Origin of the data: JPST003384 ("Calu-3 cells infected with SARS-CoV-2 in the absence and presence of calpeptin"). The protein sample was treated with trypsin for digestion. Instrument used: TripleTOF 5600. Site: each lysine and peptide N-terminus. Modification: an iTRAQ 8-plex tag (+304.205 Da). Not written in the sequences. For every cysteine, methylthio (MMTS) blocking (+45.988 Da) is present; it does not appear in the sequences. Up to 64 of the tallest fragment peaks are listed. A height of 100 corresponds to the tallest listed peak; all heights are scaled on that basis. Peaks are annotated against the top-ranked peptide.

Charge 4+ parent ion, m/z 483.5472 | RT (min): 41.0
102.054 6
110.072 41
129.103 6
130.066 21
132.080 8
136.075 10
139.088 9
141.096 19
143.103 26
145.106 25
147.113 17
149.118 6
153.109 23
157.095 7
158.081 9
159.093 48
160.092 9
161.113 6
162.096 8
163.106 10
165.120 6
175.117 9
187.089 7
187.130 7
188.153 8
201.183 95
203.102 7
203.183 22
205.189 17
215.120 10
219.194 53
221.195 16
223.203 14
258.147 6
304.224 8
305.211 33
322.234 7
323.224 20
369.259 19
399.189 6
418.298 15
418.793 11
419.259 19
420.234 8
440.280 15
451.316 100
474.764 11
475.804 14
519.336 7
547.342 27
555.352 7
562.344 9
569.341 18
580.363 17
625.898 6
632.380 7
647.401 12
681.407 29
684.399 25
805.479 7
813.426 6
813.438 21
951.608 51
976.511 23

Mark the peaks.
y1 at 451.316; y2 at 580.363; y3 at 681.407; b1^2 at 369.259; b2^2 at 418.793; b3 at 951.608; b4^2 at 569.341; y2-H2O at 562.344; E immonium at 102.054; W immonium at 159.093; whole tag at 305.211

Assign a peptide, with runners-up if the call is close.
1) KVDWLTEK	99%

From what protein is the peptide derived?
Eukaryotic initiation factor 4A-I (EIF4A1, P60842), residues 284 to 291 (shared; other genes: 2).

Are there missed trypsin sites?
1 in total, after K1.

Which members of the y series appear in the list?
y1, y2 and y3.